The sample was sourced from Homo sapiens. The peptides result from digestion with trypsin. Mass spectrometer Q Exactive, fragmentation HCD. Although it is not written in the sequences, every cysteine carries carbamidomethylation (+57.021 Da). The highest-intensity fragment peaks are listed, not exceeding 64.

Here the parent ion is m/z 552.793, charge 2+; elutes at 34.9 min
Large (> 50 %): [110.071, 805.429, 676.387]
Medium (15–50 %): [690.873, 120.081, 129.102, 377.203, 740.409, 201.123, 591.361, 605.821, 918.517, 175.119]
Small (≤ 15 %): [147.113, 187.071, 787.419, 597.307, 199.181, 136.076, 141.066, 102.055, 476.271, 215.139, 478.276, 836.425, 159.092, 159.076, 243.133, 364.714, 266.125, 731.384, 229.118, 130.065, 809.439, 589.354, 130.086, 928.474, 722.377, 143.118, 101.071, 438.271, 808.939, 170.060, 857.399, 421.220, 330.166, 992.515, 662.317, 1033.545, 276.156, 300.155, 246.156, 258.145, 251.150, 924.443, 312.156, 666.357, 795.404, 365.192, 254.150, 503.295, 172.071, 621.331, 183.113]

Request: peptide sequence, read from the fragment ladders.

At charge 2+, a precursor m/z of 552.793 gives a neutral mass of 1103.571 Da.

With water plus a proton (19.018) as the starting point, the y ladder from the C-terminus reads:
y1 147.113: +128.095 = K
y2 276.156: +129.043 = E
y3 377.203: +101.047 = T
y4 476.271: +99.068 = V
y5 589.354: +113.083 = L/I
y6 676.387: +87.033 = S
y7 805.429: +129.042 = E
y8 918.517: +113.088 = L/I
y9 1033.545: +115.028 = D
Whole peptide (MH+) minus the last y ion: 71.03 = A

b fragments, read from the N-terminus, starting with one proton (1.007):
b 187.071: +186.064 = a gap (could be W, or A + D, or E + G, in either order)
b 300.155: +113.084 = L/I

The peptide that matches is ADIESLVTEK, with a calculated mass of 1103.571 Da. Telling L from I takes more than these masses.

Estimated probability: 99%
Peak assignments:
102.055: imm. E
129.102: y1-H2O
130.086: y1-NH3
147.113: y1
159.076: a2
187.071: b2
258.145: y2-H2O
276.156: y2
300.155: b3
312.156: internal IES-H2O
330.166: internal IES
377.203: y3
476.271: y4
589.354: y5
676.387: y6
787.419: y7-H2O
805.429: y7
918.517: y8
1033.545: y9